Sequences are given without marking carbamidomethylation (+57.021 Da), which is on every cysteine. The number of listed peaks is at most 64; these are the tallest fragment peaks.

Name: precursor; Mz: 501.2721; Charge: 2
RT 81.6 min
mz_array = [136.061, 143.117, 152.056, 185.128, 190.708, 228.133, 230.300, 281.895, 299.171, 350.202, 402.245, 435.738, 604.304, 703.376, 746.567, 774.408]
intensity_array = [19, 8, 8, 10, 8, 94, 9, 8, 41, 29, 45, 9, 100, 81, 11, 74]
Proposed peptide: NLAVDARN[Deamidated]K
Reliability: about even
Lower-ranked matches: NLAVDAR[Deamidated]NK [less likely]
Precursor neutral mass: 1000.530 Da
Fragment ions, assuming the first: 604.304 [y5] | 228.133 [b2] | 703.376 [y6] | 774.408 [y7] | 299.171 [b3] | 185.128 [int LA] | 435.738 [y8-NH3++]

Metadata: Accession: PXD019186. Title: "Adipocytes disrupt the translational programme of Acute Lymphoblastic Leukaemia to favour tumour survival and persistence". Material from Homo sapiens was analysed. Experimental condition: strain: Nalm-6; material: leukaemia cells isolated from co-culture; health: acute lymphoblastic leukaemia; medium: RPMI 1640 with 10% FBS; extract: phosphopeptides (TiO2 enrichment). Digestion enzyme: trypsin. Instrument of acquisition: Q Exactive.